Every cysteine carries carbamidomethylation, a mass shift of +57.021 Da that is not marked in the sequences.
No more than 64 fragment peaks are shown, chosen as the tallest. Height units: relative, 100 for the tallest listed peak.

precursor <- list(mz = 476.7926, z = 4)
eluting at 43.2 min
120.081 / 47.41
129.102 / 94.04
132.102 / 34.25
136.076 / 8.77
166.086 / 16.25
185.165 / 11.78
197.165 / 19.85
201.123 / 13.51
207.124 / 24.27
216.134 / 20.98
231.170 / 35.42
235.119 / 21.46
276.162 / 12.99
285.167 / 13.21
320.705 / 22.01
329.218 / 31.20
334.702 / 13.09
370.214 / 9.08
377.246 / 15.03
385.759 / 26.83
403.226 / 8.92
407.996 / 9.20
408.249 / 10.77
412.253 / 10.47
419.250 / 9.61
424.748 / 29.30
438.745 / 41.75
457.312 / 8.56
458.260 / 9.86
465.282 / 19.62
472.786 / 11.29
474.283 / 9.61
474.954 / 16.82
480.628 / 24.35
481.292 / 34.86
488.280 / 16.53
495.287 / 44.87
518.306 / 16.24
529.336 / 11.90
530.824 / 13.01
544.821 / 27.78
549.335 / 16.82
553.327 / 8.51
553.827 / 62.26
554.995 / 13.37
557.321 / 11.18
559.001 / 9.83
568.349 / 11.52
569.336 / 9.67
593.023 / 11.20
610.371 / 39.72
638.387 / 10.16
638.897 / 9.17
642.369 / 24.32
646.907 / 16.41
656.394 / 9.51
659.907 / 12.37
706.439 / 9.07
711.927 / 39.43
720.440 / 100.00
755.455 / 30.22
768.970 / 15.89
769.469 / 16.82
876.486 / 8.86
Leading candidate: KISKEVLAGRPLFPHVL [high]
Molecular formula: C90H150N24O21
Calculated monoisotopic mass: 1903.1407 Da
Mass error: +0.3 ppm
Explained intensity: 49%
Protein: Heterogeneous nuclear ribonucleoprotein U (HNRNPU, Q00839)
Precursor neutral mass: 1903.141 Da
Order not shown by the fragments: K1-I2, G9-L12
Labelled peaks: imm(F) (120.081), y1 (132.102), int. IS (201.123), int. PH-CO (207.124), int. SK (216.134), y2 (231.170), int. PH (235.119), b5-NH3^2 (285.167), b3 (329.218), b6-NH3^2 (334.702), b4 (457.312), int. ISKE (458.260), y4 (465.282), b13^3 (480.628), y9^2 (518.306), y10^2 (553.827), y15^3 (554.995), b5-H2O (568.349), y11^2 (610.371), b12-NH3^2 (638.387), b12^2 (646.907), y12^2 (659.907), b13-NH3^2 (711.927), b13^2 (720.440), b14^2 (768.970), b14^2 isotope (769.469)

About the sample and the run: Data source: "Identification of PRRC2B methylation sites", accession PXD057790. The specimen is from Homo sapiens. The sample: strain: HEK 293T; extract: chymotrypsin digest. Proteins were digested with chymotrypsin. MS/MS on Q Exactive, fragmentation by HCD.